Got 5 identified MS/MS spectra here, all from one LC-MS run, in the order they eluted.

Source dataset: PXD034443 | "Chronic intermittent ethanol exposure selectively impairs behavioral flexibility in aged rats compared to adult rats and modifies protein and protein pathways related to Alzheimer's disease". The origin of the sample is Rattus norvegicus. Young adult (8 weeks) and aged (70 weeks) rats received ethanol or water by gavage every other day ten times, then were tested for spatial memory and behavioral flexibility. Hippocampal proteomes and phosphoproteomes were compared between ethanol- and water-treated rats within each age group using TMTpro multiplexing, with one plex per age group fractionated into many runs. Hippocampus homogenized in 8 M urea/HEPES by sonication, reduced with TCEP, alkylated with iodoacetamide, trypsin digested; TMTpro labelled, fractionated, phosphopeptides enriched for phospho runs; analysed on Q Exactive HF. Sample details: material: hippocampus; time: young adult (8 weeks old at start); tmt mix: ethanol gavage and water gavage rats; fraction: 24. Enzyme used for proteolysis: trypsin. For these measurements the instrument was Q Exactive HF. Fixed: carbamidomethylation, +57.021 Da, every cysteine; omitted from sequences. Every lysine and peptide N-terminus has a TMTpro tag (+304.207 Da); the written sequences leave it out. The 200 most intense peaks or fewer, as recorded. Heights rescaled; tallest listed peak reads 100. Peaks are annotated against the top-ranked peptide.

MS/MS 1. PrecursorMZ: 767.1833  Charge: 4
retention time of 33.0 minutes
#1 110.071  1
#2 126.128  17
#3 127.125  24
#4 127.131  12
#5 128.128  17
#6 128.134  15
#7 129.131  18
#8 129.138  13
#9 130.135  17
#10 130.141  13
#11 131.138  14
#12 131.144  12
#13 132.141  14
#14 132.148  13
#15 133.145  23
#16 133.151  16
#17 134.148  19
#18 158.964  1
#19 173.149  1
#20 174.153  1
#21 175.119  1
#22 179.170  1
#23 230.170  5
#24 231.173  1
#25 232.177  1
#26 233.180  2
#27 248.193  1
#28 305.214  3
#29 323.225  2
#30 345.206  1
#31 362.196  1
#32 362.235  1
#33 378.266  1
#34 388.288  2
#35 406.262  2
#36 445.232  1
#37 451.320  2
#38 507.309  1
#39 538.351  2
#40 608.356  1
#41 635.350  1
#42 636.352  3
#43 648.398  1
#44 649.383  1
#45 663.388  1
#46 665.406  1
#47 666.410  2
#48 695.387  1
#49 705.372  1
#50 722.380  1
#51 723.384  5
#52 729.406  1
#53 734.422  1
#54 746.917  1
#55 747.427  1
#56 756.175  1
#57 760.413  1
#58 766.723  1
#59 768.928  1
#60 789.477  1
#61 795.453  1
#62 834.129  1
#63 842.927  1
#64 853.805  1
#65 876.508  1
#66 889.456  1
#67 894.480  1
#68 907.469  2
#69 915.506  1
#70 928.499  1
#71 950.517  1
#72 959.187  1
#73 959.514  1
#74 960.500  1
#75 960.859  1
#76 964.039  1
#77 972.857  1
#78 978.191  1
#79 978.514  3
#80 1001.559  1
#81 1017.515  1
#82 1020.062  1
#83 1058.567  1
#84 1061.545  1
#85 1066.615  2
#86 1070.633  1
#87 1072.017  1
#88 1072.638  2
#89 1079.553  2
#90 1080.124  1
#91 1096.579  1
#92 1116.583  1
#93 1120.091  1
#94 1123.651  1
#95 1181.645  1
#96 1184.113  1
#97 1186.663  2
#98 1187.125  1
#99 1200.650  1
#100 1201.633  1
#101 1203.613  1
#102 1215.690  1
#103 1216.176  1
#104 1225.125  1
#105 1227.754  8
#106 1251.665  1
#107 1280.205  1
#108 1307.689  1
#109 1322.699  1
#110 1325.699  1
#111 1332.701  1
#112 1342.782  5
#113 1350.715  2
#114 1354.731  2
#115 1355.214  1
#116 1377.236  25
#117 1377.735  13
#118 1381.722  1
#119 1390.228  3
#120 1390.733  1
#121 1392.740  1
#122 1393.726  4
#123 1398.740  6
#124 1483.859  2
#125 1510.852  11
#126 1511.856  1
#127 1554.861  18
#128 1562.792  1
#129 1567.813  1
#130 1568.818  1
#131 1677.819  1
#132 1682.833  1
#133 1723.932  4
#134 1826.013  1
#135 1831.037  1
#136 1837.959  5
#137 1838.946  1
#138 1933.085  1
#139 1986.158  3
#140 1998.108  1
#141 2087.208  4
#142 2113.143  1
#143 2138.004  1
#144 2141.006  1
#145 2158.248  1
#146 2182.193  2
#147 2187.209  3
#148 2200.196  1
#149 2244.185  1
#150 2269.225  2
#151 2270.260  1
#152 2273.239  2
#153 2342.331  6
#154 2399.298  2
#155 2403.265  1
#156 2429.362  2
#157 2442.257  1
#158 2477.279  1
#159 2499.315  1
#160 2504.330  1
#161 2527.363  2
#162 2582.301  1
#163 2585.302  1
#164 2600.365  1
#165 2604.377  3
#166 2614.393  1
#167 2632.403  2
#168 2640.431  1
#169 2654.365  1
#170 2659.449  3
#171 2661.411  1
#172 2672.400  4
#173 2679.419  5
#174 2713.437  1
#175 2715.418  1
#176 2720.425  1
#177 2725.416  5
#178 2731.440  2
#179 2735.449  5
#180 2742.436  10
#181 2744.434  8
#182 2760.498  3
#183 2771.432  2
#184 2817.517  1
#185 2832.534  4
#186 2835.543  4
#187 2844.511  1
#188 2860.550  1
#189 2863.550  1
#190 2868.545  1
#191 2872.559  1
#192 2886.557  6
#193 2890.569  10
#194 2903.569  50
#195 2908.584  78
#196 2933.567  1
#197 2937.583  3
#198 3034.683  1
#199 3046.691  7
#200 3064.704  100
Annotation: 451.320 (y1), 538.351 (y2), 666.410 (y3), 795.453 (y4), 1227.754 (y5), 1342.782 (y6), 729.406 (y7(2+)), 1554.861 (y8), 1080.124 (y11(2+)), 1123.651 (y12(2+)), 1215.690 (y14(2+)), 1280.205 (y15(2+)), 853.805 (y15(3+)), 406.262 (b1), 507.309 (b2), 636.352 (b3), 723.384 (b4), 907.469 (b6), 978.514 (b7), 1079.553 (b8), 1723.932 (b11), 1200.650 (b14(2+)), 648.398 (y3-18), 649.383 (y3-17), 768.928 (y8-18(2+)), 705.372 (b4-18), 889.456 (b6-18), 960.500 (b7-18), 1061.545 (b8-18), 747.427 (b9-18(2+)), 378.266 (a1), 608.356 (a3), 695.387 (a4), 950.517 (a7), 305.214 (intact tag), 126.128 (reporter), 127.125 (reporter), 127.131 (reporter), 128.128 (reporter), 128.134 (reporter), 129.131 (reporter), 129.138 (reporter), 130.135 (reporter), 130.141 (reporter), 131.138 (reporter), 131.144 (reporter), 132.141 (reporter), 132.148 (reporter), 133.145 (reporter), 133.151 (reporter), 134.148 (reporter)
Peptide call: TTESPSATKPDDKEQSK
Conf.: strong, 90%

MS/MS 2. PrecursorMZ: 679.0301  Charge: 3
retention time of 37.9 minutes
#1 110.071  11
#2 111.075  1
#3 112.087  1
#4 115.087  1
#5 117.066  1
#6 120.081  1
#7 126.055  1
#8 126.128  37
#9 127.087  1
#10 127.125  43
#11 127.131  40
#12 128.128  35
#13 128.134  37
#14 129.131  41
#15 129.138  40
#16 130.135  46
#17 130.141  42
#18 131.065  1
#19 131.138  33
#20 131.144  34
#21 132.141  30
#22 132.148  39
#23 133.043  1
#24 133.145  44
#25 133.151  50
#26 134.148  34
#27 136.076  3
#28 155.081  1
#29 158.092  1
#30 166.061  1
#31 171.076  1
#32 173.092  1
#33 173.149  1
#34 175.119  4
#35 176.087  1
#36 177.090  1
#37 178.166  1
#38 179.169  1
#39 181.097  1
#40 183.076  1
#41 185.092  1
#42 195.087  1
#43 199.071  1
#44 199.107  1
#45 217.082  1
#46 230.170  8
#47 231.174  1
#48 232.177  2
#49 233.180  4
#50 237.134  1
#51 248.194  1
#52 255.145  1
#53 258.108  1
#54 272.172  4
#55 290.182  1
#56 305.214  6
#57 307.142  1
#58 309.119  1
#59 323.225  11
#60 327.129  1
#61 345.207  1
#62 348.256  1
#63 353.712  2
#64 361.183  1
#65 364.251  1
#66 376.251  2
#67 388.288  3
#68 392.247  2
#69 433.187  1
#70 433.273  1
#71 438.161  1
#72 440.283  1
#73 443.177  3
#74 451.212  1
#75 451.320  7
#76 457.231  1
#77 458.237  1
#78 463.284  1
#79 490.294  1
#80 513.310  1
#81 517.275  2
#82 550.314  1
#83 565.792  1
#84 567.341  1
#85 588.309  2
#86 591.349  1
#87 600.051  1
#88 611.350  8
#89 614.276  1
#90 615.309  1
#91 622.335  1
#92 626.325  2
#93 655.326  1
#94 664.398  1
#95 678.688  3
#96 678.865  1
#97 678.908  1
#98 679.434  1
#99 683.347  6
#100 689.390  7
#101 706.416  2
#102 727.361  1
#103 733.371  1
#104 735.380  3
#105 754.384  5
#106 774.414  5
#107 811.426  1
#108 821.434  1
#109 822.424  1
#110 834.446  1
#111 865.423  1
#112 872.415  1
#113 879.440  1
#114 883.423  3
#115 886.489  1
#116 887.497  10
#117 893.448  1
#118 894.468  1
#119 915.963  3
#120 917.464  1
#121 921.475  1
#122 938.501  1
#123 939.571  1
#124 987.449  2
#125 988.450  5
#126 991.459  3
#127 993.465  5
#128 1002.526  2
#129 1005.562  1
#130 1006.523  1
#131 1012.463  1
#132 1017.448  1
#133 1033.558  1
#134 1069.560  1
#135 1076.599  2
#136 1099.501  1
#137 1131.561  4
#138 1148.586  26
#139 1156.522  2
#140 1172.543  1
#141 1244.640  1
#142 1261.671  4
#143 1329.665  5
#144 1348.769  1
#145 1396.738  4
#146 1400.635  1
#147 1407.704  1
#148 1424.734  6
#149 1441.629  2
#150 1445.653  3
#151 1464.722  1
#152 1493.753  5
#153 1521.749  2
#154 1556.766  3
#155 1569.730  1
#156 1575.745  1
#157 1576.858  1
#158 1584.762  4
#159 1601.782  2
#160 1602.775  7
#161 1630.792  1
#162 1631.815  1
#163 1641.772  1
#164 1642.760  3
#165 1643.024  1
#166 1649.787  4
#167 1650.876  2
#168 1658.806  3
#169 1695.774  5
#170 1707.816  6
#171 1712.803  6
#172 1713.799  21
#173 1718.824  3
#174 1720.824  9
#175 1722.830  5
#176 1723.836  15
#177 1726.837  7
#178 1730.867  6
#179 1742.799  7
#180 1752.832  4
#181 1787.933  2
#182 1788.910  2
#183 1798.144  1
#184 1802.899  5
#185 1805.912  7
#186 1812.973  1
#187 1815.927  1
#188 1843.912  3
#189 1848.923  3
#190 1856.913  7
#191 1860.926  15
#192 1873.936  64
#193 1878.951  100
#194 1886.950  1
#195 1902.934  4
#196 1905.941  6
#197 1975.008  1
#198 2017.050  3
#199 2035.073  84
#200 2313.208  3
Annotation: 451.320 (y1), 611.350 (y2), 774.414 (y3), 887.497 (y4), 1002.526 (y5), 1131.561 (y6), 1329.665 (y8), 822.424 (y11(2+)), 392.247 (b1), 463.284 (b2), 550.314 (b3), 706.416 (b4), 353.712 (b4(2+)), 1033.558 (b7), 1148.586 (b8), 1261.671 (b9), 1424.734 (b10), 1584.762 (b11), 689.390 (b4-17), 565.792 (b8-18(2+)), 1244.640 (b9-17), 622.335 (b9-18(2+)), 1407.704 (b10-17), 364.251 (a1), 1005.562 (a7), 1396.738 (a10), 1556.766 (a11), 2035.073 (precursor), 112.087 (imm(R-17)), 133.043 (imm(C(cam))), 136.076 (imm(Y)), 305.214 (intact tag), 126.128 (reporter), 127.125 (reporter), 127.131 (reporter), 128.128 (reporter), 128.134 (reporter), 129.131 (reporter), 129.138 (reporter), 130.135 (reporter), 130.141 (reporter), 131.138 (reporter), 131.144 (reporter), 132.141 (reporter), 132.148 (reporter), 133.145 (reporter), 133.151 (reporter), 134.148 (reporter)
Peptide call: SASRPTEDLYCK
Conf.: strong, 90%

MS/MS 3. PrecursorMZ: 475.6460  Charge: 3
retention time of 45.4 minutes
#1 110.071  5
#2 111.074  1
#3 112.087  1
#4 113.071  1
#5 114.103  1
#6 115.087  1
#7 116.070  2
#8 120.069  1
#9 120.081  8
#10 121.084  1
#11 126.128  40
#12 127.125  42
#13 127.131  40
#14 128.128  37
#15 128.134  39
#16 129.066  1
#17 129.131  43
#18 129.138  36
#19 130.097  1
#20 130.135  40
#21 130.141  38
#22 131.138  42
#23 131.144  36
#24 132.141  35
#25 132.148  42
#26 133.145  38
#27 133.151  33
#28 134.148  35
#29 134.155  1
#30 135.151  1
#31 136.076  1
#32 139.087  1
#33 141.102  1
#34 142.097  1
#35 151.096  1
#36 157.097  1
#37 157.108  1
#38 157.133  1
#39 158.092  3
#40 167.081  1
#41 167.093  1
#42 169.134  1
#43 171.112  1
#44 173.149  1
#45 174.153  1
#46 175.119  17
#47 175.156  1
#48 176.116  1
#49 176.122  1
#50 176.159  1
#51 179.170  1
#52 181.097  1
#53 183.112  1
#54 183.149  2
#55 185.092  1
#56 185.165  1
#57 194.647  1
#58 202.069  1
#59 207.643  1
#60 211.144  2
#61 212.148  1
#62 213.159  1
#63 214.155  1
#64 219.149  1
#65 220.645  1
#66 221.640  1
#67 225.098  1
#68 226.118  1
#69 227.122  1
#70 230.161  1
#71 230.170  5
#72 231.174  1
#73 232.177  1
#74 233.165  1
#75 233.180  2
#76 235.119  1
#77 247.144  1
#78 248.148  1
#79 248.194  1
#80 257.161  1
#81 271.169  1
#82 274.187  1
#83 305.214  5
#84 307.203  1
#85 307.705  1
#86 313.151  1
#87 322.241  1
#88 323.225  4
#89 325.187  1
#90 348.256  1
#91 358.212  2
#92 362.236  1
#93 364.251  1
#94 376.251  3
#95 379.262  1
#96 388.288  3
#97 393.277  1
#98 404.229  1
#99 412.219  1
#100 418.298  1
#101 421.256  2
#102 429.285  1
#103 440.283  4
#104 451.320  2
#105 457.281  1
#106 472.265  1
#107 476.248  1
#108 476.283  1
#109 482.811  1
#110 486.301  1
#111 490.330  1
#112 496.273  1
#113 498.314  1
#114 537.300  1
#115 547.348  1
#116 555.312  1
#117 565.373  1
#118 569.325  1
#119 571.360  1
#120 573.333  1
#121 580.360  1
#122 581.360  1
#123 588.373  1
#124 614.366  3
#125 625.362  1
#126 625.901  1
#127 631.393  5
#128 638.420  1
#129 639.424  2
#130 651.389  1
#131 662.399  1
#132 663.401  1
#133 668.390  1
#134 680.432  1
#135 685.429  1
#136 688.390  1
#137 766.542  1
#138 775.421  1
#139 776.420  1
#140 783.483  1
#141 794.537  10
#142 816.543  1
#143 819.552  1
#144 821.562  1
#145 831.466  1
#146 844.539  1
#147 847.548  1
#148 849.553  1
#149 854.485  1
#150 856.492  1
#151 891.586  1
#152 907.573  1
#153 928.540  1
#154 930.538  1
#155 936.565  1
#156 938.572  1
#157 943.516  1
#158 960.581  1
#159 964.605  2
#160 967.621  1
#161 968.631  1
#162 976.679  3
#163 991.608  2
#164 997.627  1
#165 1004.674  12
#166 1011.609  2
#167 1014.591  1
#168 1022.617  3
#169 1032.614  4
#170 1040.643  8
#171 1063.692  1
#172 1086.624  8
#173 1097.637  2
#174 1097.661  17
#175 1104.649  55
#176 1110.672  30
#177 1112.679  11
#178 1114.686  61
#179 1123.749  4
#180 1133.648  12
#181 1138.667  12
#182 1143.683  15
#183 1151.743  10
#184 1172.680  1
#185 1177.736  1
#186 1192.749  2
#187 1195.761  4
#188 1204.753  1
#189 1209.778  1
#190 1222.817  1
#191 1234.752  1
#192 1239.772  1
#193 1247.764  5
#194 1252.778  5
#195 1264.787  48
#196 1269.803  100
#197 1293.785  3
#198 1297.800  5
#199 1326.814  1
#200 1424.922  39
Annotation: 175.119 (y1), 274.187 (y2), 421.256 (y3), 631.393 (y5), 1063.692 (y6), 362.236 (b1), 794.537 (b2), 891.586 (b3), 1004.674 (b4), 1151.743 (b5), 157.108 (y1-18), 158.092 (y1-17), 257.161 (y2-17), 404.229 (y3-17), 614.366 (y5-17), 766.542 (a2), 976.679 (a4), 1123.749 (a5), 1424.922 (precursor), 112.087 (imm(R-17)), 120.081 (imm(F)), 305.214 (intact tag), 126.128 (reporter), 127.125 (reporter), 127.131 (reporter), 128.128 (reporter), 128.134 (reporter), 129.131 (reporter), 129.138 (reporter), 130.135 (reporter), 130.141 (reporter), 131.138 (reporter), 131.144 (reporter), 132.141 (reporter), 132.148 (reporter), 133.145 (reporter), 133.151 (reporter), 134.148 (reporter), 134.155 (reporter), 135.151 (reporter), 121.084 (imm(F) M+1), 176.122 (y1 M+1)
Peptide call: GKPLFVR
Conf.: strong, 90%

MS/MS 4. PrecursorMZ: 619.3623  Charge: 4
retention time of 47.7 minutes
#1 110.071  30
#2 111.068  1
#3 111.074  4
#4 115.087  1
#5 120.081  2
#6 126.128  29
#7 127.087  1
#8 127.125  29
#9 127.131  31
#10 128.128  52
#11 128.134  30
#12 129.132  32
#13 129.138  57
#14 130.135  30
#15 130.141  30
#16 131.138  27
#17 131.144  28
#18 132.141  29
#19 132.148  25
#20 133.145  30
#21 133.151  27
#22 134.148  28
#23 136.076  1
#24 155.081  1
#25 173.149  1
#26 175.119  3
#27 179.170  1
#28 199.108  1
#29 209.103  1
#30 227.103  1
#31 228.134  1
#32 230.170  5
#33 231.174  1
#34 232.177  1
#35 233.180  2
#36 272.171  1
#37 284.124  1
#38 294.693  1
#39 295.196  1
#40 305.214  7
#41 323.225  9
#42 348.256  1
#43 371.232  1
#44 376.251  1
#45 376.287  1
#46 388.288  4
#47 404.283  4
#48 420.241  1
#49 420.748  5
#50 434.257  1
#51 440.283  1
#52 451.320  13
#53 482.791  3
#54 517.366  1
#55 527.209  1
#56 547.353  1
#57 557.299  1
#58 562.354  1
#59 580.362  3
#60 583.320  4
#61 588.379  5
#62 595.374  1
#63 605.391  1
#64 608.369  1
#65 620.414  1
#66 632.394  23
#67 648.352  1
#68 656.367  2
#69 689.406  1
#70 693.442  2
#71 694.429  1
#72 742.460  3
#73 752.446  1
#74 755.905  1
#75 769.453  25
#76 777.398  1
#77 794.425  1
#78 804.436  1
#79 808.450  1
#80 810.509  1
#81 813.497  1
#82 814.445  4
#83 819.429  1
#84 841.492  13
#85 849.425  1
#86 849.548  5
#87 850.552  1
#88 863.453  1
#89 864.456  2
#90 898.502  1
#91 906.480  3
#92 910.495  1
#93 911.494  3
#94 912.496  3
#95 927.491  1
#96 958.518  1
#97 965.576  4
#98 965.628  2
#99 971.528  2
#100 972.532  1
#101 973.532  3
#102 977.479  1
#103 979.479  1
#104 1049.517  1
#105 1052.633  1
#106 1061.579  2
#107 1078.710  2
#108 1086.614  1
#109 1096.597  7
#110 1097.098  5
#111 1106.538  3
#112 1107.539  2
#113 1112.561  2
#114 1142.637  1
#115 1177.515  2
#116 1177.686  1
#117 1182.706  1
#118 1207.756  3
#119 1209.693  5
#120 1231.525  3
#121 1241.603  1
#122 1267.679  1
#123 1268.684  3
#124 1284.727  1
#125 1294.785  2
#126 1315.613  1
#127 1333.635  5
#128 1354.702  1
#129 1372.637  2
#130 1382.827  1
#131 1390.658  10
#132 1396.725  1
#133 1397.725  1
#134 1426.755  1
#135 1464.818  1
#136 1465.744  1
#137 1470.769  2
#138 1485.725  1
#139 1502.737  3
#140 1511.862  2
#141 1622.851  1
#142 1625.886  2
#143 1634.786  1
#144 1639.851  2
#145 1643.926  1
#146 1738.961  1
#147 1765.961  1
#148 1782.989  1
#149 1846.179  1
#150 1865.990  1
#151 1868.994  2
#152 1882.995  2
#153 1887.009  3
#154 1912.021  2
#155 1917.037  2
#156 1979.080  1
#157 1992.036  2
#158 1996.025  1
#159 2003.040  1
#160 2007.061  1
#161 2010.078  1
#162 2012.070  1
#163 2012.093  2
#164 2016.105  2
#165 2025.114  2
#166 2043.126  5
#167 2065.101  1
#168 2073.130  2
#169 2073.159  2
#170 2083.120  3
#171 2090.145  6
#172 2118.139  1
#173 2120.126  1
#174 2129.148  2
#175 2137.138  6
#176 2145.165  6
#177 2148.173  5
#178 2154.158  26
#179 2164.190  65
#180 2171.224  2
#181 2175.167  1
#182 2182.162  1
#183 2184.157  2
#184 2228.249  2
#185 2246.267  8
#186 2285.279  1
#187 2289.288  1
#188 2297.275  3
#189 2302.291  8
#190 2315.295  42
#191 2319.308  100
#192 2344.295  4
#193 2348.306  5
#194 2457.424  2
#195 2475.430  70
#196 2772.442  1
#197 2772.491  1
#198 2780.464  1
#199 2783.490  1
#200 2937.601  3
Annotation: 451.320 (y1), 580.362 (y2), 693.442 (y3), 849.548 (y4), 482.791 (y5(2+)), 1267.679 (y8), 1396.725 (y9), 404.283 (b1), 965.628 (b3), 1078.710 (b4), 1207.756 (b5), 1294.785 (b6), 1625.886 (b9), 562.354 (y2-18), 595.374 (b5-18(2+)), 804.436 (b9-18(2+)), 376.287 (a1), 305.214 (intact tag), 126.128 (reporter), 127.125 (reporter), 127.131 (reporter), 128.128 (reporter), 128.134 (reporter), 129.132 (reporter), 129.138 (reporter), 130.135 (reporter), 130.141 (reporter), 131.138 (reporter), 131.144 (reporter), 132.141 (reporter), 132.148 (reporter), 133.145 (reporter), 133.151 (reporter), 134.148 (reporter), 850.552 (y4 M+1), 1397.725 (y9 M+1)
Peptide call: VKELESSEDRLEK
Conf.: strong, 90%
Another precursor seems to contribute: DHVYLQLHHLPPEQLATR, charge 4, m/z 618.59; its peaks: 175.119 (y1), 557.299 (b2), 656.367 (b3), 814.445 (y7), 819.429 (b4), 911.494 (y8), 2012.070 (b14)

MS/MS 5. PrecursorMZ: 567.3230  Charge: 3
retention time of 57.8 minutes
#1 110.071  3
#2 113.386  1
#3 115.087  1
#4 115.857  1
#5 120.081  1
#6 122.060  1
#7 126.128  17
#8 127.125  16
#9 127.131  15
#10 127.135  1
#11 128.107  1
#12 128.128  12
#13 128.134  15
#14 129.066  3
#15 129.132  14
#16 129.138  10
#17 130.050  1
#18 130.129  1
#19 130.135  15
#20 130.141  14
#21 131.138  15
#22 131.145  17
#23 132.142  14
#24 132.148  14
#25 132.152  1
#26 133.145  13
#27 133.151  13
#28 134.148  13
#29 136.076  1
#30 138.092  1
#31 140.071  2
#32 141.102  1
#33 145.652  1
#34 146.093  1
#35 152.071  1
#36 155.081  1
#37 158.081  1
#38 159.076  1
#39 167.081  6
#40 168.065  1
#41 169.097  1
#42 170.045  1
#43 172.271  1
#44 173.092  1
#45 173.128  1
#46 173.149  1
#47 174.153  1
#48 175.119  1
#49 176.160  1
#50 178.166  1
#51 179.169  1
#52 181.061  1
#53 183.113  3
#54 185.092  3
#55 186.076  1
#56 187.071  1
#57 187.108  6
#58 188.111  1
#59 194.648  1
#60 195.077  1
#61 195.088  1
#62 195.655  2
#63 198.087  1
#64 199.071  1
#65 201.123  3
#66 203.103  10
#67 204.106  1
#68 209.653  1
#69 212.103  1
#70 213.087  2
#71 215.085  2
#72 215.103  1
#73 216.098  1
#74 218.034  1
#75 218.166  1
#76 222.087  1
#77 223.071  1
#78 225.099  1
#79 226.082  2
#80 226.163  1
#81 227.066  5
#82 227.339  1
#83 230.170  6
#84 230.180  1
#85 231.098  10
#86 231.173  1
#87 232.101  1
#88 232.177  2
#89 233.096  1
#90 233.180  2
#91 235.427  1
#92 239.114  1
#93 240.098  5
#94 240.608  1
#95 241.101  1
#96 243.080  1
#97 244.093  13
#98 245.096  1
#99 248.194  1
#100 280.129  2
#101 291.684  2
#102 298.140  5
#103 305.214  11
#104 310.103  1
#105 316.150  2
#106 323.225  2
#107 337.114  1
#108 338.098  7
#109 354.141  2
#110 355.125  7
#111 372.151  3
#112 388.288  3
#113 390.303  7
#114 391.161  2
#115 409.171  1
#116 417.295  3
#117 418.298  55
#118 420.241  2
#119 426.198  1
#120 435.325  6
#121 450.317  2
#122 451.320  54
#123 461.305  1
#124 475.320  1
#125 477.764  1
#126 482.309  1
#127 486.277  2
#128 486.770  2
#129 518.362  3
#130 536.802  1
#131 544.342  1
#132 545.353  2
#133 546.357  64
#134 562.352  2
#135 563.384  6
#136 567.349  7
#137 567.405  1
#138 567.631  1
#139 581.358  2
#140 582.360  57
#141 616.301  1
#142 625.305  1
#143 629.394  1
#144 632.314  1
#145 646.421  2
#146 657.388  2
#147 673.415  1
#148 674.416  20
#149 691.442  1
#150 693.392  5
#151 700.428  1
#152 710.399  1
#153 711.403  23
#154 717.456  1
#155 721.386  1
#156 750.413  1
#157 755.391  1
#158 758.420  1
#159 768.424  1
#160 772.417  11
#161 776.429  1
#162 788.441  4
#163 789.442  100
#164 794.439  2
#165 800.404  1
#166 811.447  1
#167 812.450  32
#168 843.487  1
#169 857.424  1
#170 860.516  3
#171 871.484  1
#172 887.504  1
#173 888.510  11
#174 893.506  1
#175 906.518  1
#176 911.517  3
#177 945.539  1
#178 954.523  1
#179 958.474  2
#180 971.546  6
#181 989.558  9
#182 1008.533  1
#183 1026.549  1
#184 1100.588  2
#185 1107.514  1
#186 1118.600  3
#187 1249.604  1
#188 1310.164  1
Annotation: 451.320 (y1), 226.163 (y1(2+)), 582.360 (y2), 291.684 (y2(2+)), 711.403 (y3), 812.450 (y4), 911.517 (y5), 1026.549 (y6), 418.298 (b1), 546.357 (b2), 674.416 (b3), 789.442 (b4), 888.510 (b5), 989.558 (b6), 1118.600 (b7), 693.392 (y3-18), 794.439 (y4-18), 893.506 (y5-18), 1008.533 (y6-18), 657.388 (b3-17), 772.417 (b4-17), 871.484 (b5-17), 971.546 (b6-18), 1100.588 (b7-18), 390.303 (a1), 518.362 (a2), 646.421 (a3), 860.516 (a5), 173.128 (int(VT-28)), 183.113 (int(VT-18)), 187.108 (int(DV-28)), 201.123 (int(VT)), 203.103 (int(TE-28)), 213.087 (int(TE-18)), 215.103 (int(DV)), 216.098 (int(QD-28)), 231.098 (int(TE)), 244.093 (int(QD)), 298.140 (int(DVT-18)), 316.150 (int(DVT)), 372.151 (int(QQD)), 305.214 (intact tag), 126.128 (reporter), 127.125 (reporter), 127.131 (reporter), 127.135 (reporter), 128.128 (reporter), 128.134 (reporter), 129.132 (reporter), 129.138 (reporter), 130.129 (reporter), 130.135 (reporter), 130.141 (reporter), 131.138 (reporter), 131.145 (reporter), 132.142 (reporter), 132.148 (reporter), 132.152 (reporter), 133.145 (reporter), 133.151 (reporter), 134.148 (reporter), 188.111 (int(DV-28) M+1), 204.106 (int(TE-28) M+1), 232.101 (int(TE) M+1), 245.096 (int(QD) M+1)
Peptide call: LQQDVTEMK
Conf.: very strong, 99%